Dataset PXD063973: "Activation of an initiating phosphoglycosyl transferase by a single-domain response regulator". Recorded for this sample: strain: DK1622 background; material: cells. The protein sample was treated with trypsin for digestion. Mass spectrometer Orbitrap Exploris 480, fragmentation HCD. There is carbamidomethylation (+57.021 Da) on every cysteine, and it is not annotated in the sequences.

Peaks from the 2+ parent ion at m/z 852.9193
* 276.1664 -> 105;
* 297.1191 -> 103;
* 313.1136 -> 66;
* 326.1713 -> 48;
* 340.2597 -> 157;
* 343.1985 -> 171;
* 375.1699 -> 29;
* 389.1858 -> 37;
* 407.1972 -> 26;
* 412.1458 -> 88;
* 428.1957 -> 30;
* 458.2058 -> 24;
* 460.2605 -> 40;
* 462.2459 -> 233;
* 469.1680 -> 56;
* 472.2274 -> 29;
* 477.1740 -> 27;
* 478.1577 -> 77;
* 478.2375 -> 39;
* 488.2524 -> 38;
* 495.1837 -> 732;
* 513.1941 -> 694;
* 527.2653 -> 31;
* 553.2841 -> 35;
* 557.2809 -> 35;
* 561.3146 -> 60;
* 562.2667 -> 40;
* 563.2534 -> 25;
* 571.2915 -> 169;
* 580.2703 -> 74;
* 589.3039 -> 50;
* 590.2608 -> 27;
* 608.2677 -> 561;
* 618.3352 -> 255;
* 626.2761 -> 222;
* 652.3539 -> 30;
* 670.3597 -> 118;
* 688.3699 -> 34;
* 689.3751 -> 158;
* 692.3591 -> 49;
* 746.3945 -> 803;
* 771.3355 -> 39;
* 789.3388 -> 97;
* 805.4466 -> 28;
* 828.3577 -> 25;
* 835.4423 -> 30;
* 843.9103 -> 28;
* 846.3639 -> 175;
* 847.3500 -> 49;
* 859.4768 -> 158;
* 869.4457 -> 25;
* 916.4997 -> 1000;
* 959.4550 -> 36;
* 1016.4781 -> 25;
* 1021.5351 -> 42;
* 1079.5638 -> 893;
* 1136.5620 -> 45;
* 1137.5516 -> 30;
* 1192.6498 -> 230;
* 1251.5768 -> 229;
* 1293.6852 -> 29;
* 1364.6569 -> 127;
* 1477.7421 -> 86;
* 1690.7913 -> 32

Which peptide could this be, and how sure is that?
[Gln->pyro-Glu]-QANDTLYGLGAGVWTR
Posterior probability: 99%

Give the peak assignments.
{"y2": 276.1664, "b3": 297.1191, "b4": 412.1458, "y3": 462.2459, "b5-H2O": 495.1837, "b5": 513.1941, "y4": 561.3146, "b6-H2O": 608.2677, "y5": 618.3352, "b6": 626.2761, "y6": 689.3751, "y7": 746.3945, "b7-H2O": 771.3355, "b7": 789.3388, "b8-H2O": 828.3577, "parent-H2O++": 843.9103, "b8": 846.3639, "y8": 859.4768, "y9": 916.4997, "b9": 959.4550, "y10": 1079.5638, "y11": 1192.6498, "y12": 1293.6852}

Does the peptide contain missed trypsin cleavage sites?
No site was missed.

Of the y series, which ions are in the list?
y2, y3, y4, y5, y6, y7, y8, y9, y10, y11 and y12.

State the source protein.
Aldehyde dehydrogenase family protein (MXAN_5040, Q1D2C8), residues 422 to 437.